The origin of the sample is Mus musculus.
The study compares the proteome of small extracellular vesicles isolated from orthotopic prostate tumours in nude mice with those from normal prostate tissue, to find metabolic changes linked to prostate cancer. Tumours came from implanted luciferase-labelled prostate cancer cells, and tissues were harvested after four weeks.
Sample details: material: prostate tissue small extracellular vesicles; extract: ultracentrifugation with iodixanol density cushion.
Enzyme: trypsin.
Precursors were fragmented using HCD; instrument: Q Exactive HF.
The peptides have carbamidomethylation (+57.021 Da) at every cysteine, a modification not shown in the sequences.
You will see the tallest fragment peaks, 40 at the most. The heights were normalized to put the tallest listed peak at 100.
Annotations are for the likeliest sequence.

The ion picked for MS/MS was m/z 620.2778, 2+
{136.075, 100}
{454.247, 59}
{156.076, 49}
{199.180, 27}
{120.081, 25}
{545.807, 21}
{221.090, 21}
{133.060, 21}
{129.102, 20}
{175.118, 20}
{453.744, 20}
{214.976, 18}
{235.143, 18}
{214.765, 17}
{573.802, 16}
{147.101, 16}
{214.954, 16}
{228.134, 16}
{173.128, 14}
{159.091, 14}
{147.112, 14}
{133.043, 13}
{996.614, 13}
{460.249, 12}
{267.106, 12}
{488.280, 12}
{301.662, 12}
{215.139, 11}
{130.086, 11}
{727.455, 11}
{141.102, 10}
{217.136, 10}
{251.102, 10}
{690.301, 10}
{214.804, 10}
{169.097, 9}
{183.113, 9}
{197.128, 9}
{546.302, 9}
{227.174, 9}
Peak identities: 156.08 y1 +H; 690.30 y5; 221.09 b2 +YG; 267.11 y2-NH3; 120.08 Imm-F; 133.04 Imm-C(cam); 136.08 Imm-Y
Possible identities:
1) YGESLCFVQH (0.55)
2) something unlisted (0.45)
Precursor neutral mass: 1238.541 Da